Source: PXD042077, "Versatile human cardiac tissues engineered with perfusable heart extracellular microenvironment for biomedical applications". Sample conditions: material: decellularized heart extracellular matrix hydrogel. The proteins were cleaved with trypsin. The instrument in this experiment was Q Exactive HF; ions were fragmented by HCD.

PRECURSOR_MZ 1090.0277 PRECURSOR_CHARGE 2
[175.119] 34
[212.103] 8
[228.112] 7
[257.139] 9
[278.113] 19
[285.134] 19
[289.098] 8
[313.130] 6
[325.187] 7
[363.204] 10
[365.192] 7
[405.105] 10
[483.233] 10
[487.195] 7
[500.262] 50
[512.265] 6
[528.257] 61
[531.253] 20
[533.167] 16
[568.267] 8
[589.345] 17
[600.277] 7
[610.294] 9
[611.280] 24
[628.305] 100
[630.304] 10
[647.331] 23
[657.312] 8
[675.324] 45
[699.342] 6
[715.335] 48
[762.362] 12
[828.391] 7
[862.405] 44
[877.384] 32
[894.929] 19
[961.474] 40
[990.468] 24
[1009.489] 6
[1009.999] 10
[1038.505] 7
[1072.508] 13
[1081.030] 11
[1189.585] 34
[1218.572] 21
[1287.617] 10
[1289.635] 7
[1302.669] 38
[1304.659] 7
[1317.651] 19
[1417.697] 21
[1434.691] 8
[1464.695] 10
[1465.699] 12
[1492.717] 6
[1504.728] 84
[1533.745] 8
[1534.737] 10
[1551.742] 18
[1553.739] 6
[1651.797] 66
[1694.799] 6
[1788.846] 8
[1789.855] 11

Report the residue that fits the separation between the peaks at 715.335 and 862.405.
The gap equals 147.070 and corresponds to phenylalanine (F), which has a residue mass of 147.068.

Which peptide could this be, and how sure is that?
YGGLHFSDLVEVFSPPGSDR, probability 99%

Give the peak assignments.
{"175.119": "y1+", "531.253": "y5+", "628.305": "y6+", "715.335": "y7+", "862.405": "y8+", "961.474": "y9+", "1189.585": "y11+", "1302.669": "y12+", "1417.697": "y13+", "1504.728": "y14+", "1651.797": "y15+", "1788.846": "y16+", "894.929": "y16++", "278.113": "b3+", "528.257": "b5+", "675.324": "b6+", "762.362": "b7+", "877.384": "b8+", "990.468": "b9+", "1218.572": "b11+", "1317.651": "b12+", "1551.742": "b14+", "610.294": "y6-H2O+", "611.280": "y6-NH3+", "1072.508": "y10-H2O+", "657.312": "b6-H2O+", "1533.745": "b14-H2O+", "500.262": "a5+", "647.331": "a6+", "1081.030": "precursor-H2O++", "257.139": "int(HF-CO)", "285.134": "int(HF)", "365.192": "int(GGLH)", "487.195": "int(HFSD)", "1534.737": "b14-H2O+ isotope", "1789.855": "y16+ isotope"}

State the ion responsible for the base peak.
The m/z 628.305 peak is y6+, meaning the last 6 residues (PPGSDR), charge 1+.

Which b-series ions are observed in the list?
b3, b5, b6, b7, b8, b9, b11, b12 and b14.